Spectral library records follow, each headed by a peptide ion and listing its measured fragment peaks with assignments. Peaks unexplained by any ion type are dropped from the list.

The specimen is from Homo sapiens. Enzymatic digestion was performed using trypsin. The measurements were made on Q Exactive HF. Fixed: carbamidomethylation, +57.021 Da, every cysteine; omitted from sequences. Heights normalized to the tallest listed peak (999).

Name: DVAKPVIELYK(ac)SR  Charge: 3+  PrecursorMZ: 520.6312
126.091 337 K(ac)-NH3 immonium
136.075 509 Y immonium
187.108 639 a2
215.103 186 b2
262.150 264 y2
310.213 131 PVI internal
432.255 440 y3
595.320 999 y4
610.356 217 b6
708.403 454 y5
837.445 417 y6
ID confidence: secure, 99%